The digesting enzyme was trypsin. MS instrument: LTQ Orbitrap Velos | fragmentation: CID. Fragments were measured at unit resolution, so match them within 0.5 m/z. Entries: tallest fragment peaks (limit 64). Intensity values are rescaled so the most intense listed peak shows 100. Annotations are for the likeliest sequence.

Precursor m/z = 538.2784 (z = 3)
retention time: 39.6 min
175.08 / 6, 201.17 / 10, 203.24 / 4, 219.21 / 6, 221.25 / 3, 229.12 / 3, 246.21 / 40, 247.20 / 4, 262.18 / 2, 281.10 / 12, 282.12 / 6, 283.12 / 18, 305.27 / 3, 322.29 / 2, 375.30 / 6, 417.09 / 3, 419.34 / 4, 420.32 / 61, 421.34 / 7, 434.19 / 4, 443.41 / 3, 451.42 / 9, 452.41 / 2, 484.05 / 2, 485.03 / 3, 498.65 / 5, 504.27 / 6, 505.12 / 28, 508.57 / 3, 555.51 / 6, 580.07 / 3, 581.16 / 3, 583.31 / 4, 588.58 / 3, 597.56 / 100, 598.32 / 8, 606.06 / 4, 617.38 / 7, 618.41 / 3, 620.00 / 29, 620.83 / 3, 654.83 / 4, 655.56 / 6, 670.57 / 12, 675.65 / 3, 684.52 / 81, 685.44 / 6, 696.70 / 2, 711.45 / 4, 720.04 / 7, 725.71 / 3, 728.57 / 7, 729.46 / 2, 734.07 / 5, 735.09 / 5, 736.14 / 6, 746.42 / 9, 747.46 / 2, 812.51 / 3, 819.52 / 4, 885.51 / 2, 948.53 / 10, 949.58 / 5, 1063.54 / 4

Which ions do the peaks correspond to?
175.08 (y(1)); 246.21 (y(2)); 375.30 (y(3)); 504.27 (y(4)); 617.38 (y(5)); 746.42 (y(6)); 597.56 (y(9)^2); 420.32 (b(1)); 583.31 (b(2)); 711.45 (b(3)); 620.00 (b(7)^2); 684.52 (b(8)^2); 720.04 (b(9)^2); 229.12 (y(2)-NH3); 885.51 (y(7)-NH3); 421.34 (b(1) 13C); 618.41 (y(5) 13C); 747.46 (y(6) 13C)

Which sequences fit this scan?
[iTRAQ8plex]-DYQRELEEAR - confident, 99%

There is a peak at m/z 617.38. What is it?
You are looking at y(5) at m/z 617.38, which corresponds to the last 5 residues (LEEAR), charge 1+.

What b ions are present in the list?
b1, b2, b3, b7, b8 and b9.